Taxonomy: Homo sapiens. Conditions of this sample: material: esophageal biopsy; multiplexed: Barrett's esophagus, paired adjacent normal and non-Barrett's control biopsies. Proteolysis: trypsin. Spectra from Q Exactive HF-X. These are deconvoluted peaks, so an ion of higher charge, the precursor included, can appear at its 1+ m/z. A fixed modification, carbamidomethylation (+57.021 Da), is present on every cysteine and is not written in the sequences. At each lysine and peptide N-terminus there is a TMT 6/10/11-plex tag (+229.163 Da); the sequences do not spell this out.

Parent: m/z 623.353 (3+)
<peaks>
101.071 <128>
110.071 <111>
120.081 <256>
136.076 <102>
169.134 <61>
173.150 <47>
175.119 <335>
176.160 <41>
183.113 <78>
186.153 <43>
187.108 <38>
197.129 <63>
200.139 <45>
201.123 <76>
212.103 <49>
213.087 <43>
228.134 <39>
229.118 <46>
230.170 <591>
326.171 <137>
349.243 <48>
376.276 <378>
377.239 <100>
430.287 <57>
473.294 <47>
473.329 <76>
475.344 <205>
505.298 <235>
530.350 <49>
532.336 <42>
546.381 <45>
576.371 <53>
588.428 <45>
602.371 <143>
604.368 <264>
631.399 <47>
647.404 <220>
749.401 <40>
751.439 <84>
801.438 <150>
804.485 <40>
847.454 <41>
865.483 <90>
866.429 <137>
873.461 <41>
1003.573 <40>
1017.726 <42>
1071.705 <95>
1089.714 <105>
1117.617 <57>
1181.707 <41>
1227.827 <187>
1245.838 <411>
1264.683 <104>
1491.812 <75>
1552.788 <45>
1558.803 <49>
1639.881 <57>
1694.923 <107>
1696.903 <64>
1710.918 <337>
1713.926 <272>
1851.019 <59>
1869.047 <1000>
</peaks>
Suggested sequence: FQVFNIQDKDR [0.99]
Backbone bonds with an ion: 7 of 10 | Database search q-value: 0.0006 | Protein's organism: Homo sapiens | Precursor neutral mass: 1867.037 Da | Residues whose order the peaks leave open: I6-D8, K9-D10
Fragment assignments: 230.170 (intact tag); 175.119 (y1); 604.368 (b3); 120.081 (imm(F)); 505.298 (b2); 647.404 (y3); 101.071 (imm(Q)); 1264.683 (y8); 377.239 (b1); 865.483 (b5); 751.439 (b4); 1491.812 (y10); 1117.617 (y7); 576.371 (a3); 349.243 (a1); 873.461 (y5-17); 1003.573 (y6)